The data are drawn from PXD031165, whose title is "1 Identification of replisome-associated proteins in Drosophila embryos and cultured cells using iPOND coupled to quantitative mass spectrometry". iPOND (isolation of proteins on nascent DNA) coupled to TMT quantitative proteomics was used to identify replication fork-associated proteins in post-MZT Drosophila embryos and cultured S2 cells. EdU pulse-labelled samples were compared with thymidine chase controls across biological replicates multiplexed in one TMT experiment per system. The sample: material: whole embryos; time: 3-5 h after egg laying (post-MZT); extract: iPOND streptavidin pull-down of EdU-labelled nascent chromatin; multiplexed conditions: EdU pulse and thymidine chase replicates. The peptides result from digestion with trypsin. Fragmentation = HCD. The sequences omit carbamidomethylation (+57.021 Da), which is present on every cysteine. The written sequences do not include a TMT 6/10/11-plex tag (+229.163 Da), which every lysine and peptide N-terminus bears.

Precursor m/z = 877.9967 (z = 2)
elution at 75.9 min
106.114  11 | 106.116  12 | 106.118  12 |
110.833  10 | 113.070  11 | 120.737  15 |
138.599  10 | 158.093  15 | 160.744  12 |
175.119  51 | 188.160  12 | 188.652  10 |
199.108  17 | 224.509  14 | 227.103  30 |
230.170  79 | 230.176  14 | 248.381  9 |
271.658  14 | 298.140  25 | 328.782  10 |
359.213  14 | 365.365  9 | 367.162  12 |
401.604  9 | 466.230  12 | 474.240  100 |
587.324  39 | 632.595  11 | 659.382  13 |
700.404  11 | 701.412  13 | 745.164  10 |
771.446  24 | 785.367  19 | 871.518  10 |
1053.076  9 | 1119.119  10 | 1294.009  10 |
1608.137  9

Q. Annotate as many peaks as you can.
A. 175.119 y1 | 659.382 y6 | 359.213 b1 | 474.240 b2 | 587.324 b3 | 700.404 b4 | 771.446 b5 | 158.093 y1-NH3 | 298.140 int(PEA) | 230.170 whole tag

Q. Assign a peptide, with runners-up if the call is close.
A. EDIIAVPEASVVQR
Probability correct: 0.99
Next best: -

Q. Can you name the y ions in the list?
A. y1 and y6.